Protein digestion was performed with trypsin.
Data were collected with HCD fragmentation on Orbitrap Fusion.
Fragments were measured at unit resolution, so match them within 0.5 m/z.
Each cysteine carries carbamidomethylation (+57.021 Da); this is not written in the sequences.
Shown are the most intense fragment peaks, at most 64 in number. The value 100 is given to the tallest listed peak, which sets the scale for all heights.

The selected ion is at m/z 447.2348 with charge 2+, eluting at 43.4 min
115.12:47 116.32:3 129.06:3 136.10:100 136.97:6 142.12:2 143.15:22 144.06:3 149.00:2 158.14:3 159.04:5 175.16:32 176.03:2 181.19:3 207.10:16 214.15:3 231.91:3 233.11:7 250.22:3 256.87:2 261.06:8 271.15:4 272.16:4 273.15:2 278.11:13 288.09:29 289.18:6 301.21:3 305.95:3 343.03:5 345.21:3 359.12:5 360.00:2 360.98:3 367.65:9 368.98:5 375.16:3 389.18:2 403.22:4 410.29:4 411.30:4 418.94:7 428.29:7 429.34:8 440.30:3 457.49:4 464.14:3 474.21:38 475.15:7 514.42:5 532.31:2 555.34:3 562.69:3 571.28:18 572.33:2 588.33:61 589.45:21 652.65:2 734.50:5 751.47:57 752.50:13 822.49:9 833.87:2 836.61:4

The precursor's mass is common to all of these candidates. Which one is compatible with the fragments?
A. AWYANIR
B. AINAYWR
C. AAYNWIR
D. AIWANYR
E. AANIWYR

Chosen: C (AAYNWIR).

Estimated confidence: 99%
Ions assigned: 136.10 (imm(Y)), 588.33 (y4), 751.47 (y5), 115.12 (a2), 474.21 (y3), 175.16 (y1), 288.09 (b3-H2O or y2), 143.15 (b2), 589.45 (y4 13C), 571.28 (y4-NH3), 278.11 (a3), 752.50 (y5 13C), 822.49 (y6), 475.15 (y3 13C), 159.04 (imm(W)), 403.22 (b4-NH3), 158.14 (y1-NH3), 572.33 (y4-NH3 13C)